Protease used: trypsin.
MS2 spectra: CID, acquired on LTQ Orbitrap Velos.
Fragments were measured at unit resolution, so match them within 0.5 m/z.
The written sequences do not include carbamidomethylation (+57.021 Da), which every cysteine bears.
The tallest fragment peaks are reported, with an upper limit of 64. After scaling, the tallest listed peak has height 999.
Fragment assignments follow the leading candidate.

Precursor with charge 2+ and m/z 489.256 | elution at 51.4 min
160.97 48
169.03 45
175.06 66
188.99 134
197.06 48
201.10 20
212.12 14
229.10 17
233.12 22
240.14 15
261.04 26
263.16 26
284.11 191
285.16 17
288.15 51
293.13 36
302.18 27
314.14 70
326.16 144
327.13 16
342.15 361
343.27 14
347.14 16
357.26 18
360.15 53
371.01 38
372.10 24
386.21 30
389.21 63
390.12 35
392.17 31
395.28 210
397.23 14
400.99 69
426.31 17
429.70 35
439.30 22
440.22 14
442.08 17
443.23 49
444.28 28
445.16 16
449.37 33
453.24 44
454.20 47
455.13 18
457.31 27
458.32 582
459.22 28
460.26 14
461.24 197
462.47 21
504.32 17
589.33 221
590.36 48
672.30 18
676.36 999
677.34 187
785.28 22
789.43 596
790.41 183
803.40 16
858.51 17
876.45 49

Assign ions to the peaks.
y1+ 175.06
b2+ 188.99
b3-H2O+ 284.11
y2+ 288.15
b3+ 302.18
b4+ 389.21
y6++ 395.28
y3-NH3+ 457.31
y4+ 589.33
y4+ iso1 590.36
y5+ 676.36
y5+ iso1 677.34
b7-H2O+ 785.28
y6+ 789.43
y6+ iso1 790.41
b7+ 803.40
y7+ 876.45

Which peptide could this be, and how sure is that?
{"TSISDWIR": 0.99}

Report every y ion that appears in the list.
y1, y2, y4, y5, y6 and y7.

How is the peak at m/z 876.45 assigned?
m/z 876.45 represents y7+, namely the last 7 residues (SISDWIR), charge 1+.

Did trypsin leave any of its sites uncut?
None.

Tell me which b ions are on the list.
b2, b3, b4 and b7.